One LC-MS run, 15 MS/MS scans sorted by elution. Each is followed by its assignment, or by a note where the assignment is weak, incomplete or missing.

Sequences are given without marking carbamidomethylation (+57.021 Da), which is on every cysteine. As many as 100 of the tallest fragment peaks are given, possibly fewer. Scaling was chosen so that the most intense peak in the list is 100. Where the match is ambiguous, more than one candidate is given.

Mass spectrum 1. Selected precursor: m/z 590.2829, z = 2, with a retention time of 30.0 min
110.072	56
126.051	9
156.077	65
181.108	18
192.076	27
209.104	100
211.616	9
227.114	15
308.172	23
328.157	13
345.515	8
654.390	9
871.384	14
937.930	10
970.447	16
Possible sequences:
- AHVNASFEPAH - very likely, 85%
Modified residues: none
Precursor error: +3.7 ppm
Taxon: Physcomitrium patens
Annotated peaks:
b2 209.104
y1 156.077
immonium H 110.072
b3 308.172
a2 181.108
y2 227.114

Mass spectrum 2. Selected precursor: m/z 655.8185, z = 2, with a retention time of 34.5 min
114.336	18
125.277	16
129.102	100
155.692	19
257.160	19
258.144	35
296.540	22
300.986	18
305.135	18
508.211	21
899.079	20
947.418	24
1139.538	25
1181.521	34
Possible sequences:
- KAYEDAEVEQK via the M+1 peak - toss-up, 60%
Annotated peaks:
y1-H2O 129.102
y2-NH3 258.144
y10 1181.521
y8 947.418
y2-H2O 257.160

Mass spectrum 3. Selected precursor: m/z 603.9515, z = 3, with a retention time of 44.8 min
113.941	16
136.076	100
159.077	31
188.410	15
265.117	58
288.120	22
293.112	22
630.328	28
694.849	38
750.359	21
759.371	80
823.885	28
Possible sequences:
- YEEEEEYGRPQKPR - very likely, 90%
Modified residues: none
Precursor error: -0.1 ppm
Annotated peaks:
immonium Y 136.076
y12²⁺ 759.371
a2 265.117
y11²⁺ 694.849
y13²⁺ 823.885
y10²⁺ 630.328
b2 293.112
y12-H2O²⁺ 750.359

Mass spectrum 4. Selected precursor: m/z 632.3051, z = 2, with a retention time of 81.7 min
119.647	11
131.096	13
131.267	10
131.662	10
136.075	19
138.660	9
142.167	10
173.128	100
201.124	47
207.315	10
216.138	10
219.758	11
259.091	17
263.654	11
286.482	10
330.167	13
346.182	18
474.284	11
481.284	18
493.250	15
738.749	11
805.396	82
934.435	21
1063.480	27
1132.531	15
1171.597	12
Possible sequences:
- SLEEPNTFGNR - near certain, 99%
Modified residues: none
Precursor error: +5.2 ppm
Annotated peaks:
a2 173.128
y7 805.396
b2 201.124
y9 1063.480
y8 934.435
y3 346.182
int. EE 259.091
y4 493.250
b3 330.167

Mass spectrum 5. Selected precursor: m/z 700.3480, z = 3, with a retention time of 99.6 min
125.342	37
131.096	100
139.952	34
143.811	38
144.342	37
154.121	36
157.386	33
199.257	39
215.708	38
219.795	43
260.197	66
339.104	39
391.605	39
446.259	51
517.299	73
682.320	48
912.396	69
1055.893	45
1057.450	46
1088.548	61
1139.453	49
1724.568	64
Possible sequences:
- ISTQHDETVTNDQIAADLK - very likely, 90%
Modified residues: none
Precursor error: +2.1 ppm
Annotated peaks:
y5 517.299
b8 912.396
y2 260.197
y10 1088.548
y4 446.259
b6 682.320

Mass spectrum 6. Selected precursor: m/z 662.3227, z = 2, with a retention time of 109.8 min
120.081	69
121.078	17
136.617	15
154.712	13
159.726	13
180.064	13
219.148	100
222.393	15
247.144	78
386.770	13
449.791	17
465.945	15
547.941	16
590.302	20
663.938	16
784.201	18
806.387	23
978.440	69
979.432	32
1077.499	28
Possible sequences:
- VFVGDESGMINR - very likely, 90%
Modified residues: none
Precursor error: +1.5 ppm
Taxon: Physcomitrium patens
Annotated peaks:
a2 219.148
b2 247.144
immonium F 120.081
y9 978.440
y10 1077.499
y7 806.387
y5 590.302

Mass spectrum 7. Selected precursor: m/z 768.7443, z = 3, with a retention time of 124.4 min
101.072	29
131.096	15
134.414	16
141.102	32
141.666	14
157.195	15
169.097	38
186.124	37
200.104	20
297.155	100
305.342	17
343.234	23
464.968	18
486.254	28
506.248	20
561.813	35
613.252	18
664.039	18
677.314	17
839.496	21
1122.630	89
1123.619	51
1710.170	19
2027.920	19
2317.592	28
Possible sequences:
- QAQGISEVAPAQPADAPVSAAPVK via the M+2 peak - toss-up, 60%
Annotated peaks:
int. PAQ 297.155
y12 1122.630
y12²⁺ 561.813
a1 101.072
y3 343.234
y9 839.496
b2 200.104

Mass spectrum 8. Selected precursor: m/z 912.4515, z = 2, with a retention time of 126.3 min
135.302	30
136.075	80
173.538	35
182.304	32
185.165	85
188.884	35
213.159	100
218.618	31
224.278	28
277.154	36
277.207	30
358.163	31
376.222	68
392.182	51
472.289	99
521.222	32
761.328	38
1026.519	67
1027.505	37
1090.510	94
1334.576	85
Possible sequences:
- IVYLDEPTTGM(ox)DPVTR via the M+1 peak - very likely, 90%
Modified residues: oxidation on M11
Taxon: Physcomitrium patens
Annotated peaks:
b2 213.159
y4 472.289
y10 1090.510
a2 185.165
y12 1334.576
immonium Y 136.075
b3 376.222
y10-CH4SO 1026.519
int. YLD 392.182
int. YL 277.154
int. YLDE 521.222
int. LDE 358.163

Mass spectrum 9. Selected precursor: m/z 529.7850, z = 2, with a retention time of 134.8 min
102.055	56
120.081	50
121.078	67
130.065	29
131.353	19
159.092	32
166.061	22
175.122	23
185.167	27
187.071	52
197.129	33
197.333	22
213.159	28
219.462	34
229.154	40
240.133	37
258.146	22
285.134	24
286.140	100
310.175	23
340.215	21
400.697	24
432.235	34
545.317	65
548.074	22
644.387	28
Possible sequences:
- EGVEVLAWR - near certain, 99%
Modified residues: none
Precursor error: -0.2 ppm
Taxon: Physcomitrium patens
Annotated peaks:
b3 286.140
y4 545.317
a1 102.055
b2 187.071
y3 432.235
immonium W 159.092
int. VL 213.159
y5 644.387
int. VL-CO 185.167
y1 175.122
a3 258.146

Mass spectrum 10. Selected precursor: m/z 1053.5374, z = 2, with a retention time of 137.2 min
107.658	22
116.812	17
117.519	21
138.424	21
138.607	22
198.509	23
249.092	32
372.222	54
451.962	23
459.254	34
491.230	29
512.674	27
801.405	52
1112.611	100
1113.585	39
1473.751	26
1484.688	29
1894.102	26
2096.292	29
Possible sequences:
- IFTM(ox)IDQQPTINVESPGAK via the M+1 peak - toss-up, 60%
Annotated peaks:
y11 1112.611
y4 372.222
y8 801.405
y5 459.254
int. TM(ox) 249.092
b4-H2O 491.230

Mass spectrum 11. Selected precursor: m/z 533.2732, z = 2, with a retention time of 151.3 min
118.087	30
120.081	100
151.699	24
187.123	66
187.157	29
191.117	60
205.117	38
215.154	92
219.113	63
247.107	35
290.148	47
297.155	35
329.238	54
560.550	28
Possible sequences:
- AFAAPGAAFGSV - likely, 75%
Annotated peaks:
immonium F 120.081
b2 219.113
a2 191.117
b3 290.148
y2 205.117
int. AAPG 297.155
y1 118.087

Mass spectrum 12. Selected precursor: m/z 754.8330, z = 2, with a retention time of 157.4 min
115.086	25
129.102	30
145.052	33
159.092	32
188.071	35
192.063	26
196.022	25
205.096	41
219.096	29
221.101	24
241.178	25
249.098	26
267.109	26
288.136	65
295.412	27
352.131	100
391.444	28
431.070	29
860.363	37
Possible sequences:
- EHMFTVDPTVM(ox)W - very likely, 90%
Modified residues: oxidation on M11
Precursor error: +2.6 ppm
Taxon: Physcomitrium patens
Annotated peaks:
y2 352.131
y2-CH4SO 288.136
y1 205.096
b7 860.363
immonium W 159.092
b2-H2O 249.098
b2 267.109

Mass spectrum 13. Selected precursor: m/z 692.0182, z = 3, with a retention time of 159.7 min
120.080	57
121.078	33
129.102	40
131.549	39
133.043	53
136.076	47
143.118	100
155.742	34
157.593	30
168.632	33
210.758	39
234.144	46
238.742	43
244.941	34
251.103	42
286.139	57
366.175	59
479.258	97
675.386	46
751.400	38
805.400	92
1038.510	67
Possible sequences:
- DLHLPVTCVDATEQFLSK via the M+1 peak - very likely, 90%
Modified residues: only the fixed ones
Taxon: Physcomitrium patens
Annotated peaks:
b4 479.258
y9 1038.510
b3 366.175
int. VDA 286.139
immonium F 120.080
immonium C(cam) 133.043
y2 234.144
b6 675.386
y1-H2O 129.102
y6 751.400

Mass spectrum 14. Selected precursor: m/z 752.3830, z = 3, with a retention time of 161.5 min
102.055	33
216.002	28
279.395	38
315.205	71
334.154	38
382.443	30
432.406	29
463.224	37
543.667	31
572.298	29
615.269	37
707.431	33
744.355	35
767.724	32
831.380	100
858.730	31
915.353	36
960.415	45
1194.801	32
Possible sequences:
- LGINPIVMSAGELESGN(deam)AGEPAK - toss-up, 60%
Annotated peaks:
y9 831.380
y3 315.205
y10 960.415
y8 744.355
b7 707.431
immonium E 102.055
y6 572.298

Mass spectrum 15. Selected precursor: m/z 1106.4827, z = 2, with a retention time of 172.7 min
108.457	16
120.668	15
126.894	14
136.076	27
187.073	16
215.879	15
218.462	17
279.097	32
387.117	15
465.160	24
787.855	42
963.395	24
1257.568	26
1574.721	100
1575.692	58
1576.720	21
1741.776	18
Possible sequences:
- YDADATPGYGSDTLEAFFDR via the M+1 peak - toss-up, 60%
Annotated peaks:
y14²⁺ 787.855
b2 279.097
immonium Y 136.076
y11 1257.568
b4 465.160
int. DA 187.073

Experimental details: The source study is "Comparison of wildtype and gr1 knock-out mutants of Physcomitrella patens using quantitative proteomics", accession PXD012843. Source species: Physcomitrium patens. 15N metabolic labelling of protonema, mill homogenisation, SDS extraction, FASP tryptic digestion; nanoLC C18 50 cm gradient on Q Exactive Plus, positive mode, top-12 HCD data-dependent acquisition. The protease used was trypsin. Fragmentation by HCD.